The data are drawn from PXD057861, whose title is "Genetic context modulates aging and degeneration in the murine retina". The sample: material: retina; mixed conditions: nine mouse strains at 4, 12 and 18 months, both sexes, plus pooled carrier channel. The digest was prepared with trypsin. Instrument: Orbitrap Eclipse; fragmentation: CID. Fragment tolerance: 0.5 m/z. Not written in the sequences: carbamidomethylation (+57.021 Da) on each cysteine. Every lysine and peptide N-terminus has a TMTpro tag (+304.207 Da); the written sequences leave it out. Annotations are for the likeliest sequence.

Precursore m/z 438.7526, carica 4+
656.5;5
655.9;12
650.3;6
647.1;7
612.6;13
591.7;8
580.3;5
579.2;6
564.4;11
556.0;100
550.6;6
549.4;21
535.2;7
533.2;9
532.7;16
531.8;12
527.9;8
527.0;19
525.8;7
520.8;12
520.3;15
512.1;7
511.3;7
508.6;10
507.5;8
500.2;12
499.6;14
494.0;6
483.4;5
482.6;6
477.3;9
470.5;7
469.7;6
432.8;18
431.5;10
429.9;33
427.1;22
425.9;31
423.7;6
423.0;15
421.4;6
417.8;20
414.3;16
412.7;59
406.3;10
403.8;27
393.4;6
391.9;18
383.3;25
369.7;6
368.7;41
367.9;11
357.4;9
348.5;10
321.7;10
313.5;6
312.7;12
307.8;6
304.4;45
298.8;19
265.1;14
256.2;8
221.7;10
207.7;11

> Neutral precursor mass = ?
Using (m/z − 1.00728) × 4, the mass is 1750.981 Da.

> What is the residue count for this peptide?
10 residues.

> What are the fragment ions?
| m/z | ion |
|---|---|
| 304.4 | y2^2+ +KR |
| 368.7 | y3^2+ +E |
| 520.3 | y6^2+ +STD |
| 556.0 | y7^2+ +A |
| 612.6 | y8^2+ +L |
| 655.9 | y9^2+ +S |
| 221.7 | b1^2+ +H |
| 265.1 | b2^2+ +S |
| 321.7 | b3^2+ +L |
| 357.4 | b4^2+ +A |
| 414.3 | a1 |

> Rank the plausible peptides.
  HSLASTDEKR (prob. 0.98)

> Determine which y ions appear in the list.
y2, y3, y6, y7, y8 and y9.

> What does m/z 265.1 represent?
The peak at m/z 265.1 comes from b2^2+, that is, the first 2 residues (HS), charge 2+.